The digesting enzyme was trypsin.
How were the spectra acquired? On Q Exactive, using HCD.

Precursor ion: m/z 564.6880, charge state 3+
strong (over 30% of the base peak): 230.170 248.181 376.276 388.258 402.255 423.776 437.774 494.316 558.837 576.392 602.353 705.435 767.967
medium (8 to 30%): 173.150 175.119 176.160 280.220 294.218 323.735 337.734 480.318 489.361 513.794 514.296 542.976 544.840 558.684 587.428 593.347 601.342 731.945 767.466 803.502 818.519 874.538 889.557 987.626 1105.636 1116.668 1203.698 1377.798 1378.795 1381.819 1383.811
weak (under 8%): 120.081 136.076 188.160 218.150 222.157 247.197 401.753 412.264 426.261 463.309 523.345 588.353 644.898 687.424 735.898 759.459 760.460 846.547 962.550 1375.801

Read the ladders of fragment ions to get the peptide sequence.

From precursor m/z 564.6880 and charge 3+, the neutral mass comes to 1691.042 Da.

The y-ion series, read from the C-terminus, with a start of 19.018 (water plus a proton):
y1 376.276: +357.258 = K(+229.16)
y2 489.361: +113.085 = L/I
y3 576.392: +87.031 = S
y4 705.435: +129.043 = E
y5 818.519: +113.084 = L/I
y6 889.557: +71.038 = A
y8 1105.636: +216.079 = a gap consistent with D + T, or E + S
Taking the last y ion from MH+ leaves 586.41 = K(+229.16) with the terminal +229.16

b series, reading in from the N-terminus, initial value a proton (1.007):
b1 587.428: +586.421 = K(+229.16) with the terminal +229.16
b3 803.502: +216.074 = a gap consistent with D + T, or E + S
b4 874.538: +71.036 = A
b5 987.626: +113.088 = L/I
b6 1116.668: +129.042 = E
b7 1203.698: +87.030 = S
Taking water and the last b ion from MH+ leaves 470.34 = a gap consistent with K(+229.16) + L/I

That gives [TMT6plex]-K[TMT6plex]{216.074}ALESLK[TMT6plex]; these steps do not settle the rest. L = Leu or Ile.

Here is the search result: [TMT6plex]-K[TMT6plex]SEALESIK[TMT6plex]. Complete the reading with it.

SE weighs 216.075, for the gap of 216.074.
Calculated mass 1691.044 Da; observed 1691.042 Da.

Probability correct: 0.99
Peaks accounted for: y_1 = 376.276, y_2 = 489.361, y_3 = 576.392, y_4 = 705.435, y_5 = 818.519, y_6 = 889.557, y_8 = 1105.636, b_1 = 587.428, b_1^2+ = 294.218, b_2^2+ = 337.734, b_3 = 803.502, b_3^2+ = 402.255, b_4 = 874.538, b_4^2+ = 437.774, b_5 = 987.626, b_5^2+ = 494.316, b_6 = 1116.668, b_6^2+ = 558.837, b_7 = 1203.698, b_7^2+ = 602.353, y_4-H2O = 687.424, b_7-H2O^2+ = 593.347, a_4 = 846.547, precursor-H2O^3+ = 558.684, tag ion = 230.170